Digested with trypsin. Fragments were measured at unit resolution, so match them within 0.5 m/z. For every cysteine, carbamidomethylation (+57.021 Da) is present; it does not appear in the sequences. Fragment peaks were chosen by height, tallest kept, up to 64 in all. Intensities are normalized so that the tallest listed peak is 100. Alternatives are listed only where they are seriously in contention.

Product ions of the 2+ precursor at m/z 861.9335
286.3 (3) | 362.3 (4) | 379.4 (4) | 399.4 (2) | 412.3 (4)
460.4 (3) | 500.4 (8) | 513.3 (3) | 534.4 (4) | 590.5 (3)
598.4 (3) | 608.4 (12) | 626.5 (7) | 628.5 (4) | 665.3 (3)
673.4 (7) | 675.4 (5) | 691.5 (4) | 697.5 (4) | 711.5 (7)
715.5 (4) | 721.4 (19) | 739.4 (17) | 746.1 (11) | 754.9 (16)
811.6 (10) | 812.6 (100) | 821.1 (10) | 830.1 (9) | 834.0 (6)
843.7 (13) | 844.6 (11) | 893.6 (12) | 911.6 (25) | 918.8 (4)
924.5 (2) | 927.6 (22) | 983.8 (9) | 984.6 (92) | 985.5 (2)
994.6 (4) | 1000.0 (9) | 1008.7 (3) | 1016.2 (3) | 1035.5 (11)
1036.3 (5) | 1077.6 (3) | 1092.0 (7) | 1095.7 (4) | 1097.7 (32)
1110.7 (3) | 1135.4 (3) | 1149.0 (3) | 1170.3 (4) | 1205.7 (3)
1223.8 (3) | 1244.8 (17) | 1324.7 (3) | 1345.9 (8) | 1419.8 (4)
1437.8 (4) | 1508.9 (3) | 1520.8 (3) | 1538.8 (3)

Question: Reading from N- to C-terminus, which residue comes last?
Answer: Arginine, i.e. R.

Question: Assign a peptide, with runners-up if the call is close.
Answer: ITYTM[+15.9949]IGDPSQTITR[+10.0083], high, 99%

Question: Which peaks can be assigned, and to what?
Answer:
286.3 → y2
399.4 → y3
500.4 → y4
598.4 → a5
608.4 → b5-H2O
626.5 → b5
628.5 → y5
673.4 → y12++
697.5 → y6-H2O
711.5 → a6
715.5 → y6
721.4 → b6-H2O
739.4 → b6
746.1 → y13-H2O++
754.9 → y13++
812.6 → y7
893.6 → b8-H2O
911.6 → b8
927.6 → y8
984.6 → y9
985.5 → y9 isotope
1008.7 → b9
1077.6 → b10-H2O
1095.7 → b10
1097.7 → y10
1205.7 → b11-H2O
1223.8 → b11
1244.8 → y11
1324.7 → b12
1345.9 → y12
1419.8 → b13-H2O
1437.8 → b13
1508.9 → y13
1520.8 → b14-H2O
1538.8 → b14

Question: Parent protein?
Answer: Alkyl hydroperoxide reductase C (ahpC, P0A0B5), residues 94 to 108.